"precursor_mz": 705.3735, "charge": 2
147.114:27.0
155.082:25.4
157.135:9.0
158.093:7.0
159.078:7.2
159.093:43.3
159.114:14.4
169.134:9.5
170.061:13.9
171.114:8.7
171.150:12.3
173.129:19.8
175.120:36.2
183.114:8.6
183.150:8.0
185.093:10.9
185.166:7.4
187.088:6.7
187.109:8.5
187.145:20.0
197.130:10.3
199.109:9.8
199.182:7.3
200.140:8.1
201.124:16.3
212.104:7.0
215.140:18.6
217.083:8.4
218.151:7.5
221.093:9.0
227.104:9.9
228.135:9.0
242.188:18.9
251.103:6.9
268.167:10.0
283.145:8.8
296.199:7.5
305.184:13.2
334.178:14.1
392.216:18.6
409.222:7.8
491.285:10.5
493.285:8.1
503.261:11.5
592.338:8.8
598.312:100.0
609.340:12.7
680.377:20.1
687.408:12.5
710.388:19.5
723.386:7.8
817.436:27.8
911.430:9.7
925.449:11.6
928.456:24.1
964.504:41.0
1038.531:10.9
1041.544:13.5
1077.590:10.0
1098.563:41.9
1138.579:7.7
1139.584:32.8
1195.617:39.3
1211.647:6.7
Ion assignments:
175.120	y1 +R
609.340	y5
710.388	y6 +T
928.456	y7 +W(+31.99)
1041.544	y8 +L
1098.563	y9 +G
1195.617	y10 +P
598.312	y10^2
215.140	b2 +LT
158.093	y1-NH3
911.430	y7-NH3
197.130	b2-H2O
187.145	a2
268.167	int. PGL
159.093	imm W
Proposed sequence: LTPGLW(+31.99)TSAYLR, probability 0.90
PTMs: dioxidation on W6; Chemical formula: C65H100N16O19; Intensity explained: 40%; Cleavages seen: 7 of 11; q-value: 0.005; Stretches of unproven order: L1-T2, S8-L11

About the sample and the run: Protease used: trypsin. Spectra were acquired by HCD fragmentation; the instrument was Orbitrap Fusion.